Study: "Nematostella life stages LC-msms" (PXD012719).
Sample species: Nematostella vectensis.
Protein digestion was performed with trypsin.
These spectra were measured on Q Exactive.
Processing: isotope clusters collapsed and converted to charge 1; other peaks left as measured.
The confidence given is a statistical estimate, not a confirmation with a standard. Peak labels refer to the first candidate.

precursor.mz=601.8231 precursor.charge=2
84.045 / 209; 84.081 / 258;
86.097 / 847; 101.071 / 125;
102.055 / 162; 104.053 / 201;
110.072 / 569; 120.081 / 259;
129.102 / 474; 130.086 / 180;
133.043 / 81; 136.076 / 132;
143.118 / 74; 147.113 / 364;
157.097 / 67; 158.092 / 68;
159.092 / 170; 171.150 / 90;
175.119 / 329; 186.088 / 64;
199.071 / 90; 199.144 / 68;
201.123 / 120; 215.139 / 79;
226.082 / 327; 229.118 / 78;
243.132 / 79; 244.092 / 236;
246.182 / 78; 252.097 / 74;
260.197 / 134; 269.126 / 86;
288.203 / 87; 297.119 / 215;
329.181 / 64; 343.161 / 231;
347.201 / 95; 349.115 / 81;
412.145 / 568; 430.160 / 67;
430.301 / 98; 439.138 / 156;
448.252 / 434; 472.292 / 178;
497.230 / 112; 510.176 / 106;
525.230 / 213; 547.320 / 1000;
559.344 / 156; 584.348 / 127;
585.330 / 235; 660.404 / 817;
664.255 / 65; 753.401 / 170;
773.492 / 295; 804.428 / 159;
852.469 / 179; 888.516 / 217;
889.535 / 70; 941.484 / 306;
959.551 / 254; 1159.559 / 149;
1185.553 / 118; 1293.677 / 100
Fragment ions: {"175.119": "y1 +R", "347.201": "y3 +AT", "448.252": "y4 +T", "547.320": "y5 +V", "660.404": "y6 +I", "773.492": "y7 +L", "888.516": "y8 +D", "959.551": "y9 +A", "244.092": "b2 +EN", "430.160": "b4 +AD", "158.092": "y1-NH3", "226.082": "b2-H2O", "297.119": "b3-H2O", "412.145": "b4-H2O", "525.230": "b5-H2O", "102.055": "a1", "186.088": "NA internal", "201.123": "VT internal", "229.118": "DL internal", "84.045": "Imm-E-H2O", "86.097": "Imm-L/I"}
Matches:
* ENADLIVTATR: high, 99%
Modified residues: none
Intensity explained: 50%
Bond coverage: 8 of 10
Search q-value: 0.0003
Protein match: UspA domain-containing protein (NEMVEDRAFT_v1g242153, A7S1A8)
Position in protein: 112-122
Organism: Nematostella vectensis
Measured neutral mass: 1201.632 Da
Order not fixed by the main ion series: E1-N2, A9-T10